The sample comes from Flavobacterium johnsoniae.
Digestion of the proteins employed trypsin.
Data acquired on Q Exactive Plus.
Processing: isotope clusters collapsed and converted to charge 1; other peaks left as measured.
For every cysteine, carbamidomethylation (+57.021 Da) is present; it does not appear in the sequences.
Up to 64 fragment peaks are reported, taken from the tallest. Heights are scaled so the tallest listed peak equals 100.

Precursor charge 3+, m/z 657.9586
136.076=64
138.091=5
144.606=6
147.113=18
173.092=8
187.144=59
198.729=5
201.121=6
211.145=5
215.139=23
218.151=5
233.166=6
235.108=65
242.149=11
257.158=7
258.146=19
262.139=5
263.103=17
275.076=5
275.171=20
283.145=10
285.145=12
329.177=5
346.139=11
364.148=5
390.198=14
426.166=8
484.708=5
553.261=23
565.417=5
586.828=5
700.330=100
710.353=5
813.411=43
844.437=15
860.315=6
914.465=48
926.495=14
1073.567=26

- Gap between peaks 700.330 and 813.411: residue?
  Between the peaks lies a gap of 113.081, matching leucine or isoleucine (L/I), for which the residue mass is 113.084.

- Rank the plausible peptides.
  DFTANDGSSYTIFYDQK 0.99

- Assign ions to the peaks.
  700.330 = y5; 235.108 = a2; 136.076 = immonium Y; 187.144 = int TI-CO; 914.465 = y7; 813.411 = y6; 553.261 = y4; 215.139 = int TI; 275.171 = y2; 258.146 = y2-NH3; 147.113 = y1; 263.103 = b2; 390.198 = y3; 346.139 = b3-H2O; 426.166 = int FYD; 173.092 = int TA; 257.158 = y2-H2O; 364.148 = b3; 138.091 = y2^2

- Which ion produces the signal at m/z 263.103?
  The peak at m/z 263.103 is assigned to b2, which represents the first 2 residues (DF), charge 1+.

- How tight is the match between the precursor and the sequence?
  Theoretical m/z 657.9584; mass error +0.3 ppm.

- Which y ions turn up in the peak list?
  y1, y2, y3, y4, y5, y6 and y7.